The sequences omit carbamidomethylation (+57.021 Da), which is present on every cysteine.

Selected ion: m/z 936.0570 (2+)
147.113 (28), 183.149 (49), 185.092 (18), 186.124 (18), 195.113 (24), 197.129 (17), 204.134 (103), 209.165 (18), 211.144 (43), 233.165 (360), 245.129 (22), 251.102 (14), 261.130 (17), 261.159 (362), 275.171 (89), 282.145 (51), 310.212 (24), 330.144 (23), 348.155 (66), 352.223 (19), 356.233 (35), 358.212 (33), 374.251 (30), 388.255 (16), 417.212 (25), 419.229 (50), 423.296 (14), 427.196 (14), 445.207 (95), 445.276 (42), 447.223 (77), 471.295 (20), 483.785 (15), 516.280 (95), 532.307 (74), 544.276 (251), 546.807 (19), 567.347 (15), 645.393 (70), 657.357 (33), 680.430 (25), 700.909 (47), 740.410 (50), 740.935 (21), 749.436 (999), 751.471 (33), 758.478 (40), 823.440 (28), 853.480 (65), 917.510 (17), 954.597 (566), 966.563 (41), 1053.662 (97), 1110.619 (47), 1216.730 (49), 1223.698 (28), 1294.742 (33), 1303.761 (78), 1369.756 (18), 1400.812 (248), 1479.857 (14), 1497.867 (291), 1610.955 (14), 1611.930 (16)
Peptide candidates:
  FILPPSYVPVILSGLAGK (0.99)
Mods: none
Share of listed intensity explained: 85%
Backbone bonds with an ion: 15 of 17
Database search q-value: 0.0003
Neutral mass: 1870.099 Da
Order not fixed by the main ion series: F1-I2, P9-V10
Peak labels:
147.113 28 y1
183.149 49 internal LP-CO
185.092 18 internal PS
186.124 18 y2-H2O
195.113 24 internal PP
197.129 17 internal VP
204.134 103 y2
209.165 18 ?
211.144 43 internal LP
233.165 360 a2
245.129 22 ?
251.102 14 internal SY
261.130 17 ?
261.159 362 b2
275.171 89 y3
282.145 51 internal PPS
310.212 24 internal PVI
330.144 23 internal PSY-H2O
348.155 66 internal PSY
352.223 19 ?
356.233 35 b3-H2O
358.212 33 ?
374.251 30 ?
388.255 16 y4
417.212 25 ?
419.229 50 ?
423.296 14 internal PVIL
427.196 14 ?
445.207 95 internal PPSY
445.276 42 y5
447.223 77 internal PSYV
471.295 20 b4
483.785 15 ?
516.280 95 ?
532.307 74 y6
544.276 251 internal PPSYV
546.807 19 ?
567.347 15 internal PVILSG
645.393 70 y7
657.357 33 ?
680.430 25 ?
700.909 47 y14^2
740.410 50 ?
740.935 21 ?
749.436 999 y15^2
751.471 33 ?
758.478 40 y8
823.440 28 ?
853.480 65 ?
917.510 17 b8
954.597 566 y10
966.563 41 ?
1053.662 97 y11
1110.619 47 ?
1216.730 49 y12
1223.698 28 ?
1294.742 33 ?
1303.761 78 y13
1369.756 18 ?
1400.812 248 y14
1479.857 14 y15-H2O
1497.867 291 y15
1610.955 14 y16
1611.930 16 ?

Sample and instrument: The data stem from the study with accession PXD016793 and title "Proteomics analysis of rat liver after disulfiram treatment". Origin (species): Rattus norvegicus. Conditions of this sample: strain: Sprague-Dawley; material: liver; treatment: disulfiram; dose: 100 mg/kg body weight; medium: standard diet; time: 12 weeks. The digestion used trypsin. The instrument in this experiment was Q Exactive; ions were fragmented by HCD.